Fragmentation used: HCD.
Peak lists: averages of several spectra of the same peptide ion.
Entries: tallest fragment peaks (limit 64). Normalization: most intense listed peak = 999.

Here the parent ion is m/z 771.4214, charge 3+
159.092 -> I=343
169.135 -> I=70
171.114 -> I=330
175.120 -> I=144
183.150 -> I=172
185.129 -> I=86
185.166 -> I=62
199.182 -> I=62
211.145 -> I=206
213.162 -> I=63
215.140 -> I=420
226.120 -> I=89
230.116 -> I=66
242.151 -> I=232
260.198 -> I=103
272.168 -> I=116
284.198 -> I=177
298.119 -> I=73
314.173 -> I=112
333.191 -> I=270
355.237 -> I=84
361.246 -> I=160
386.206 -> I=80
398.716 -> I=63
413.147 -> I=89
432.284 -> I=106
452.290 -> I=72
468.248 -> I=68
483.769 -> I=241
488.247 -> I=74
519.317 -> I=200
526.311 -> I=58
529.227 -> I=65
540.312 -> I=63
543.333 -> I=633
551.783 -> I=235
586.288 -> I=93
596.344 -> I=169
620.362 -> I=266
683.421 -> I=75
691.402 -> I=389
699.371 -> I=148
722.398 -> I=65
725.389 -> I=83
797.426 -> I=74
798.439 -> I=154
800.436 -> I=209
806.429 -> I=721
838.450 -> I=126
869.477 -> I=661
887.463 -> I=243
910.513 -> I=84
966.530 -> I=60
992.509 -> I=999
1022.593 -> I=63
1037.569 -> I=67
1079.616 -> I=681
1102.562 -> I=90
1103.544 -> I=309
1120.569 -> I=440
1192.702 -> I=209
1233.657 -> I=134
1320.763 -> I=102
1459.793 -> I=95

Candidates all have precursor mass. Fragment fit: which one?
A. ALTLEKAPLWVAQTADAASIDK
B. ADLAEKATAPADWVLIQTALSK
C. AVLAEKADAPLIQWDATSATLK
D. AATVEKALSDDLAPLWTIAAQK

C

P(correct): 0.99
Ions assigned: y2 = 260.198, y3 = 361.246, y4 = 432.284, y5 = 519.317, y6 = 620.362, y7 = 691.402, y8 = 806.429, y9 = 992.509, y10 = 1120.569, y11 = 1233.657, y13++ = 722.398, b2 = 171.114, b3 = 284.198, b4 = 355.237, b8 = 798.439, b9 = 869.477, b10 = 966.530, b10++ = 483.769, b11 = 1079.616, b11++ = 540.312, b12 = 1192.702, b13 = 1320.763, y9-NH3++ = 488.247, y10-H2O = 1102.562, y10-NH3 = 1103.544, y10-H2O++ = 551.783, b16-NH3++ = 838.450, PL-CO internal = 183.150, LA internal = 185.129, VL-CO internal = 185.166, PL internal = 211.145, VL internal = 213.162, TL internal = 215.140, IQ internal = 242.151, LAE internal = 314.173, KADA internal = 386.206, PLIQ internal = 452.290, imm W = 159.092